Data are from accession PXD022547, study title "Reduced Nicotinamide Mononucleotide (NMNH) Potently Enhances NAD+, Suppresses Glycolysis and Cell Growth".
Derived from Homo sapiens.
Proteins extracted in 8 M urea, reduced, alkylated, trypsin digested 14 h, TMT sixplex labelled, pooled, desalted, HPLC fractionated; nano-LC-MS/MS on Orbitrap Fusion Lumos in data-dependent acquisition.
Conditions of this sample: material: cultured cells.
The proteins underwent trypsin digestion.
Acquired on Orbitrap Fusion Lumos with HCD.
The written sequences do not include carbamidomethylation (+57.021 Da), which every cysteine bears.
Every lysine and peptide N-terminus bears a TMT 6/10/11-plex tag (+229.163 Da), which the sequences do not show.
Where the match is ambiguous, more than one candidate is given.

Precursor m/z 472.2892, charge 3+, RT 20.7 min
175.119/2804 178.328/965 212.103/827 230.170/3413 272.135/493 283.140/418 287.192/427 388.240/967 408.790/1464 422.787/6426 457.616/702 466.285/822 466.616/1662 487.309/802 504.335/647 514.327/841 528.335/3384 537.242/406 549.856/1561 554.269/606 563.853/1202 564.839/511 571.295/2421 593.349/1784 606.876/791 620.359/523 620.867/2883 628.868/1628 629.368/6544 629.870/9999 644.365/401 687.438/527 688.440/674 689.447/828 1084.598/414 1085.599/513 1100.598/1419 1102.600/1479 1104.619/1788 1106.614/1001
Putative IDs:
1. GTVKPNANR [99%]
Calculated monoisotopic mass: 1413.8458 Da | Precursor mass error: -0.0 ppm | Cleavages seen: 7 of 8 | Taxon: Homo sapiens | Measured neutral mass: 1413.846 Da | Stretches of unproven order: P5-N6
Fragment matches:
m/z 175.119: y1
m/z 230.170: cleaved tag
m/z 272.135: y2-NH3
m/z 283.140: int PNA
m/z 287.192: b1
m/z 388.240: b2
m/z 422.787: b4 2+
m/z 466.285: prec-H2O 3+
m/z 466.616: prec-NH3 3+
m/z 487.309: b3
m/z 528.335: b6 2+
m/z 554.269: y5-NH3
m/z 563.853: b7 2+
m/z 564.839: y8 2+
m/z 571.295: y5